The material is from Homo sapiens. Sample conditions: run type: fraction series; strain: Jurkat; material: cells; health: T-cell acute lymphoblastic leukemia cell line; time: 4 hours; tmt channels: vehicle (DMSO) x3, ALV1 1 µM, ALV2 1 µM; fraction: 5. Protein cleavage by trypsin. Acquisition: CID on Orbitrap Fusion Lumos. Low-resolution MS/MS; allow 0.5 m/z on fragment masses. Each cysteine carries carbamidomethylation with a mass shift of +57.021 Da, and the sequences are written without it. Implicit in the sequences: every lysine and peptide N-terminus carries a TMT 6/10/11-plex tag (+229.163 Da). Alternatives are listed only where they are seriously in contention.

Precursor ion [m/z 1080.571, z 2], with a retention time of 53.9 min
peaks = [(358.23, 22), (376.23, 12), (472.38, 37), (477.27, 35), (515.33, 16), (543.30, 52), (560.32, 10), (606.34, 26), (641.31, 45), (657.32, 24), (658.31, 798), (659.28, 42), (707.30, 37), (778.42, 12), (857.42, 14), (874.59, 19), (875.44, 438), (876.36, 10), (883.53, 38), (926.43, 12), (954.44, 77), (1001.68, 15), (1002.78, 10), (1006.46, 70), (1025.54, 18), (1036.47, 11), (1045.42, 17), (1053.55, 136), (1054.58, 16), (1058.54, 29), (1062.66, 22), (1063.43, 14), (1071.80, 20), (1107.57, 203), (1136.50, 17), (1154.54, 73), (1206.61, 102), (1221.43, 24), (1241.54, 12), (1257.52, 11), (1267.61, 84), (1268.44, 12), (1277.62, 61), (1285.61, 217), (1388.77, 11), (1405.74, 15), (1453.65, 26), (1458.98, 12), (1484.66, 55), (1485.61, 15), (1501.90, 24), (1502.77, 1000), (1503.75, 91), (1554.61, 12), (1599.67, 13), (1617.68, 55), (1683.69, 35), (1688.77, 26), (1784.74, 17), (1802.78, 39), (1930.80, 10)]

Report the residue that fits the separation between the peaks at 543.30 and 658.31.
The spacing comes out at 115.01. That corresponds to aspartate (D), residue mass 115.03.

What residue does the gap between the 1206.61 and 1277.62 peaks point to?
A gap of 71.01 fits alanine (A), residue mass 71.04.

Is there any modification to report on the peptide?
No reportable modification.

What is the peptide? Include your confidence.
1) QNADPQAVTMPATETK | very strong

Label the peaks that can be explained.
1502.77 (y12), 658.31 (b4), 875.44 (y6), 1285.61 (b10), 1107.57 (y8), 1053.55 (b8), 1206.61 (y9), 1503.75 (y12 M+1), 1267.61 (b10-H2O), 954.44 (b7), 1154.54 (b9), 1006.46 (y7), 1277.62 (y10), 1617.68 (y13), 1484.66 (y12-H2O), 543.30 (b3), 641.31 (b4-NH3), 659.28 (b4 M+1), 1802.78 (y15), 883.53 (b6), 707.30 (y4), 472.38 (b2), 1683.69 (b14), 477.27 (y2), 1453.65 (b12), 606.34 (y3), 1688.77 (y14), 1136.50 (b9-H2O), 1054.58 (b8 M+1), 1485.61 (y12-H2O M+1), 778.42 (y5), 1268.44 (b10-H2O M+1), 376.23 (y1), 876.36 (y6 M+1)

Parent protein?
Melanoma-associated antigen D2 (MAGED2, Q9UNF1), residues 109 to 124.